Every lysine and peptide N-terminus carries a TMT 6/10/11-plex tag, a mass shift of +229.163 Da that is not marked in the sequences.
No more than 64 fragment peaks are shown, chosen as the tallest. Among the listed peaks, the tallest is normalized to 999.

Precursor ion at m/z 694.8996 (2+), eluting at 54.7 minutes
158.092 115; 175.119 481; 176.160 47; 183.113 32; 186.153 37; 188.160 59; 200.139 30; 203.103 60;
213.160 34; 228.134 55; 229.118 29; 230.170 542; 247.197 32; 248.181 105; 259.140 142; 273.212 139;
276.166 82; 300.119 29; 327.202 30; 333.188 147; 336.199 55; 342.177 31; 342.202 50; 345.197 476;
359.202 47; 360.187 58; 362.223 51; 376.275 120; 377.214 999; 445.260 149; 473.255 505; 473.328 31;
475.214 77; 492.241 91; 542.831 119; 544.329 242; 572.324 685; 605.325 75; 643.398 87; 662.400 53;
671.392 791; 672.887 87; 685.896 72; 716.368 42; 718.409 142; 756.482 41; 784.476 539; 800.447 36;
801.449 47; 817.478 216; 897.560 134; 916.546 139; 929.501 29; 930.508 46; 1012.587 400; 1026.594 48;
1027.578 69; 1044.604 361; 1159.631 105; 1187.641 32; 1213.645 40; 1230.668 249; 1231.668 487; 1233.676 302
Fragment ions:
y1 +R	175.119
y2 +T	276.166
y3 +T	377.214
y4 +D	492.241
y5 +L	605.325
y6 +L	718.409
y7 +V	817.478
y8 +V	916.546
y9 +Q	1044.604
b1 +D	345.197
b2 +Q	473.255
b3 +V	572.324
b4 +V	671.392
b5 +L	784.476
b6 +L	897.560
b7 +D	1012.587
y1-NH3	158.092
y2-NH3	259.140
y3-H2O	359.202
y3-NH3	360.187
y4-NH3	475.214
y7-NH3	800.447
y9-H2O	1026.594
y9-NH3	1027.578
a2	445.260
a3	544.329
a4	643.398
a5	756.482
prec-H2O^2	685.896
int QV-CO	200.139
int TT	203.103
int VL	213.160
int QV	228.134
int LD	229.118
int QVV	327.202
int LLD	342.202
intact tag	230.170
Match: DQVVLLDTTR (99%)
Modifications: only the fixed ones
Chemical formula: C57[13C]4H106N15[15N]O20
Calculated monoisotopic mass: 1387.7874 Da
Matched intensity: 76%
Bonds covered: 9 of 9
Precursor neutral mass: 1387.785 Da
Order taken from the database: none

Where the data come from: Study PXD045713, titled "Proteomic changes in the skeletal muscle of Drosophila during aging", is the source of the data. The sample was sourced from Drosophila melanogaster. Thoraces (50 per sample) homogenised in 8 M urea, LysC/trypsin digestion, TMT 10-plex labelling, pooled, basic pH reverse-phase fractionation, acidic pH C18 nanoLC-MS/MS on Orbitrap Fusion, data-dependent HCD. Conditions of this sample: run type: fraction series; strain: w1118; material: thorax (skeletal muscle), male; mixed conditions: age 1 week and 8 weeks; fraction: 11. The digest was prepared with trypsin. The fragmentation method was HCD, and the measurements were made on Orbitrap Fusion.